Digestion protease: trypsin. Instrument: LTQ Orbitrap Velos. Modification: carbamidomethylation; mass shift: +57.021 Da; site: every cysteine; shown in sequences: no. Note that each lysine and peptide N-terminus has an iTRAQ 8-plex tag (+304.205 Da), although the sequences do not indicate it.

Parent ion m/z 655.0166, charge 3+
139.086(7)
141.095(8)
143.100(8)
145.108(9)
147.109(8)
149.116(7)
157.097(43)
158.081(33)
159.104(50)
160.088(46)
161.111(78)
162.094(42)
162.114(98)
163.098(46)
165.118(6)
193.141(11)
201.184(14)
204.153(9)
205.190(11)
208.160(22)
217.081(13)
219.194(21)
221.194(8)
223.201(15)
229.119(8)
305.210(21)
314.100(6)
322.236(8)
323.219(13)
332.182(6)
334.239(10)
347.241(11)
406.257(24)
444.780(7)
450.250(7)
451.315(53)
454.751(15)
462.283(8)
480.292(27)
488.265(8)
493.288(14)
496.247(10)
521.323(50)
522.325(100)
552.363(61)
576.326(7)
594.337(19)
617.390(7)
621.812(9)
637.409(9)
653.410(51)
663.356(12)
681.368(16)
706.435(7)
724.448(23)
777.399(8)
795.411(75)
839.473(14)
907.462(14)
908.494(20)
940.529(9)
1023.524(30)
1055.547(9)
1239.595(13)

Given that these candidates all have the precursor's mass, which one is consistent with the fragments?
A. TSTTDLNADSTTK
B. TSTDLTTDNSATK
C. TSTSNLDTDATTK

The answer is TSTSNLDTDATTK, option C. Matches among the b and y ions: 6 for A, 5 for B and 15 for C.

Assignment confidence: secure, 99%
Matched peaks:
y1	451.32
y2	552.36
y3	653.41
y4	724.45
y5	839.47
y6	940.53
y7	1055.55
b1	406.26
b2	493.29
b3	594.34
b4	681.37
b5	795.41
b6	908.49
b7	1023.52
b9	1239.60
y4-H2O	706.44
b3-H2O	576.33
b4-H2O	663.36
b5-H2O	777.40
tag ion	305.21